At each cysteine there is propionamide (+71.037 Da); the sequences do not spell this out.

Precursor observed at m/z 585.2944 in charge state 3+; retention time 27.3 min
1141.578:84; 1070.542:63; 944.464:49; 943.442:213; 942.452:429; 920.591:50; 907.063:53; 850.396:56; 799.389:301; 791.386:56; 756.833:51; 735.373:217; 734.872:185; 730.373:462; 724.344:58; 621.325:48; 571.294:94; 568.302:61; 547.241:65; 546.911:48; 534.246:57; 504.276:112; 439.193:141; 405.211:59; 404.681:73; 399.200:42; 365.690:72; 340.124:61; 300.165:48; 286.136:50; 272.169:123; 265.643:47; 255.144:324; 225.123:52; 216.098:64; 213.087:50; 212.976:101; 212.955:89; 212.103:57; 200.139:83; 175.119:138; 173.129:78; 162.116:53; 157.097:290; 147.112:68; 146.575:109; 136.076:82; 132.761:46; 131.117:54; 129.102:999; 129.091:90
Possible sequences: {"GVEGGNVAKPDPEVTER": 0.99}
Mods: none
Molecular formula: C73H120N22O28
Monoisotopic mass: 1752.8642 Da
Error: -1.6 ppm
Intensity explained: 58%
Organism: Bos taurus
Cleavage: one end was not made by the enzyme
Stretches of unproven order: G1-V2, G4-V7, P10-D11, P12-E13, T15-E16
Assignments:
- 129.102: a2
- 157.097: b2
- 175.119: y1
- 200.139: internal-AK
- 213.087: internal-PD
- 286.136: b3
- 365.690: y6²⁺
- 405.211: y3
- 504.276: y4
- 571.294: y10²⁺
- 730.373: y6
- 734.872: y14²⁺
- 735.373: y14²⁺ iso1
- 799.389: y15²⁺
- 942.452: y8
- 1070.542: y9
- 1141.578: y10

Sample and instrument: Organism: Bos taurus. Recorded for this sample: strain: German Holstein; material: kidney cortex and medulla; medium: total mixed ration, 15% crude protein. Proteins were subjected to digestion with trypsin. Instrument = Q Exactive HF.